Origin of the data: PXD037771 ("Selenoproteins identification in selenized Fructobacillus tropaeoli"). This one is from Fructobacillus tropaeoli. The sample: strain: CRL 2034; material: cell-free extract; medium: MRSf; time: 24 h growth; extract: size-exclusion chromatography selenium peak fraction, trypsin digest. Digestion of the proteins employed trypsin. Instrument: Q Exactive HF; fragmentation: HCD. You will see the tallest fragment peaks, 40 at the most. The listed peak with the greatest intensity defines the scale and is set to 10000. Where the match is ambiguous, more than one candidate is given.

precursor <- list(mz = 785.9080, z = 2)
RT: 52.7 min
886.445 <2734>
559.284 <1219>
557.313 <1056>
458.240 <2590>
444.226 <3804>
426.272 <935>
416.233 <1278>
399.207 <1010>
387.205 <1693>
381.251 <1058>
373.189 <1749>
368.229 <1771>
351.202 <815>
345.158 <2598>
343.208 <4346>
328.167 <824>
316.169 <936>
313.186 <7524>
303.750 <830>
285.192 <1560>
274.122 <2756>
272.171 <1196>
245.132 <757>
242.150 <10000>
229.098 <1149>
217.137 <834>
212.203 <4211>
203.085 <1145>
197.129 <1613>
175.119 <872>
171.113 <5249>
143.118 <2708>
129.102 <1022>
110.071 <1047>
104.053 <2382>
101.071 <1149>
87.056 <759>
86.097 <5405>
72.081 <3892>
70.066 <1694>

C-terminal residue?
Arginine [R].

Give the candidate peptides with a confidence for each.
1. AVAAMLQPVMTDAPR, 99%

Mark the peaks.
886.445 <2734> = y8
559.284 <1219> = y5
557.313 <1056> = b6
458.240 <2590> = y4
444.226 <3804> = b5
426.272 <935> = n/a
416.233 <1278> = a5
399.207 <1010> = n/a
387.205 <1693> = internal-AAML
381.251 <1058> = n/a
373.189 <1749> = internal-MLQ
368.229 <1771> = n/a
351.202 <815> = n/a
345.158 <2598> = n/a
343.208 <4346> = y3
328.167 <824> = internal-PVM
316.169 <936> = internal-AML
313.186 <7524> = b4
303.750 <830> = n/a
285.192 <1560> = a4
274.122 <2756> = internal-AAM
272.171 <1196> = y2
245.132 <757> = internal-ML
242.150 <10000> = b3
229.098 <1149> = n/a
217.137 <834> = internal-ML-CO
212.203 <4211> = n/a
203.085 <1145> = internal-AM
197.129 <1613> = internal-PV
175.119 <872> = y1
171.113 <5249> = b2
143.118 <2708> = a2
129.102 <1022> = n/a
110.071 <1047> = n/a
104.053 <2382> = M immonium
101.071 <1149> = Q immonium
87.056 <759> = n/a
86.097 <5405> = L/I immonium
72.081 <3892> = V immonium
70.066 <1694> = P immonium

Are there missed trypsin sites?
No, none.

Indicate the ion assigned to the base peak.
m/z 242.150, ion b3, the first 3 residues (AVA), charge 1+.